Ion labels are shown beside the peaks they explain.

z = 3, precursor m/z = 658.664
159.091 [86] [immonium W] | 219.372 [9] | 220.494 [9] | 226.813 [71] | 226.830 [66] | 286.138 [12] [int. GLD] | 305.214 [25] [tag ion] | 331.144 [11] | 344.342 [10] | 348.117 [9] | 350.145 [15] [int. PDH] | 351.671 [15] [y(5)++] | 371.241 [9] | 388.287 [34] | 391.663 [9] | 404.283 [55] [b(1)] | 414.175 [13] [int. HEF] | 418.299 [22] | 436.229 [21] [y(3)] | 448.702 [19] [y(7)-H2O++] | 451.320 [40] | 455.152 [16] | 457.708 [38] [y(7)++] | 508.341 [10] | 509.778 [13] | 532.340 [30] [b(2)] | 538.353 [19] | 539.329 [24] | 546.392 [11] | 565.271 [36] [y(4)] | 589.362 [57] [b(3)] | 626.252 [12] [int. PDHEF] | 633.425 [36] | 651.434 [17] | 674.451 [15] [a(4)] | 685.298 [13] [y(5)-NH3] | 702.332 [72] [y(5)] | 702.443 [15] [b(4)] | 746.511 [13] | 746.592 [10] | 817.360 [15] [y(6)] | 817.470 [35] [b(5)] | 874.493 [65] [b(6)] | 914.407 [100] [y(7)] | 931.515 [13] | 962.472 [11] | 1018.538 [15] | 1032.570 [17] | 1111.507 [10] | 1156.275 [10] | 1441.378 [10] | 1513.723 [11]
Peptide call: [TMTpro]-VQGLDGWPDHEFNR
Probability correct: 99%
Elemental formula: C82[13C]7H129N23[15N]2O26
Theoretical neutral mass: 1972.9716 Da
Bond coverage: 11 of 13
Taxon: Bdellovibrio bacteriovorus
Precursor neutral mass: 1972.970 Da
Order taken from the database: F12-R14

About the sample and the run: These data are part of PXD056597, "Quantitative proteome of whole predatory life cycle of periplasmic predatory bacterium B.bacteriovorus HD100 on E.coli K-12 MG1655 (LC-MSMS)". The sample was obtained from Bdellovibrio bacteriovorus HD100. Sample details: strain: HD100 and K-12 MG1655; material: cell pellet; genotype: wild type; medium: Ca/HEPES buffer. Proteolytic enzyme: trypsin. The peptides were measured on Orbitrap Fusion Lumos.